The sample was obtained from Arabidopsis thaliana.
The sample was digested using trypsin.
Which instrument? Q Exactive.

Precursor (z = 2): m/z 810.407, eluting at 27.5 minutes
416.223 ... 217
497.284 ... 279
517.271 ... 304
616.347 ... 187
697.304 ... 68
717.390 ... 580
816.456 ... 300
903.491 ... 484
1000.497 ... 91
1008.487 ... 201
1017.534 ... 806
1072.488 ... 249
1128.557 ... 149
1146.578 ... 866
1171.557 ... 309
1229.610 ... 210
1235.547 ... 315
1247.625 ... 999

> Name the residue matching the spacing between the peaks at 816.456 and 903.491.
The match is serine (S): gap 87.035, residue mass 87.032.

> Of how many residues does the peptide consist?
15 residues.

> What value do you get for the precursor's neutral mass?
The neutral mass is 1618.799 Da, from (m/z − 1.00728) × 2.

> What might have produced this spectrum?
{"VSWTENSVTVTGPSR": "confident, 99%"}

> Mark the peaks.
416.223	y4
517.271	y5
616.347	y6
717.390	y7
816.456	y8
903.491	y9
1017.534	y10
1128.557	y11-H2O
1146.578	y11
1229.610	y12-H2O
1247.625	y12

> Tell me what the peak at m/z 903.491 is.
The peak at m/z 903.491 is y9: the last 9 residues (SVTVTGPSR), charge 1+.

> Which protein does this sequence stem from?
3-phosphoshikimate 1-carboxyvinyltransferase (AT9943_LOCUS3390, A0A7G2DZ66), residues 377 to 391 (not unique: other genes encoding it, 5).